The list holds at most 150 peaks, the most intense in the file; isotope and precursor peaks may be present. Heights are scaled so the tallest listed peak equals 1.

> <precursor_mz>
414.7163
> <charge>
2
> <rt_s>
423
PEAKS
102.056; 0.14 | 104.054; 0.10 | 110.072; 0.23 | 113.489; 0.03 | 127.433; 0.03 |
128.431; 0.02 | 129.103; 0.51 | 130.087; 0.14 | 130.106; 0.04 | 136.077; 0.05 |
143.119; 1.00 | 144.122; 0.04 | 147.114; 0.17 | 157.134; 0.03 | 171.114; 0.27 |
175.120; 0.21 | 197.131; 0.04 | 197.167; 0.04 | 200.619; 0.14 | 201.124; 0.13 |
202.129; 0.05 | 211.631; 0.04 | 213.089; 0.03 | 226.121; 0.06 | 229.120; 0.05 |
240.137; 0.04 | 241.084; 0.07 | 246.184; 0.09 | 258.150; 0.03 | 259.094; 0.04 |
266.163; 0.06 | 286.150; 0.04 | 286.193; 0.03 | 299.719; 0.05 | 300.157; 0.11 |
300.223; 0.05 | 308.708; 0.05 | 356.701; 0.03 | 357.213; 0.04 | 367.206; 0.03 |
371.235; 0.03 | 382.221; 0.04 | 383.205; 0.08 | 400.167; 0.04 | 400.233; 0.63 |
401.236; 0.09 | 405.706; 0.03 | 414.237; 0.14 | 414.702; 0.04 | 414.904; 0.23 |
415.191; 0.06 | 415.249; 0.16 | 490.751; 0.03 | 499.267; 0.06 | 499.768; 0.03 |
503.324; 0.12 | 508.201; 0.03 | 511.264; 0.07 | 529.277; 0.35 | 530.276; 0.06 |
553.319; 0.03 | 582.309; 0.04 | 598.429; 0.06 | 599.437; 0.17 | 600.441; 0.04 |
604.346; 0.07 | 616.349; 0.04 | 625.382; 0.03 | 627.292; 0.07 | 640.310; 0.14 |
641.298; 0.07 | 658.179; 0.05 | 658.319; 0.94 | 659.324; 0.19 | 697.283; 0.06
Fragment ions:
175.120 → y1 +R
400.233 → y3 +PQ
529.277 → y4 +E
658.319 → y5 +E
171.114 → b2 +GL
300.157 → b3 +E
286.150 → y2-NH3
382.221 → y3-H2O
383.205 → y3-NH3
511.264 → y4-H2O
640.310 → y5-H2O
641.298 → y5-NH3
143.119 → a2
226.121 → int. PQ
241.084 → int. EE-H2O
259.094 → int. EE
102.056 → imm(E)
144.122 → a2 iso1
401.236 → y3 iso1
530.276 → y4 iso1
659.324 → y5 iso1
Putative peptide: GLEEPQR
Reliability: 90%
Molecular formula: C34H57N11O13; Calculated mass: 827.4137 Da; Precursor mass error: +5.2 ppm; Share of listed intensity explained: 53%; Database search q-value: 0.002; From protein: tetrahydrofolate synthase (DEACI_0067, A0A8S0Y1E5); Protein positions: 26-32; Organism: Acididesulfobacillus acetoxydans; Neutral mass: 827.418 Da

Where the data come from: Organism of origin: Acididesulfobacillus acetoxydans. Experimental condition: strain: DSM 29876; material: cells; medium: anoxic basal medium with glycerol and yeast extract; time: mid-exponential phase; treatment: sulfate as electron acceptor (20 mM sulfate). The digest was prepared with trypsin. Acquired on Orbitrap Exploris 480 with HCD.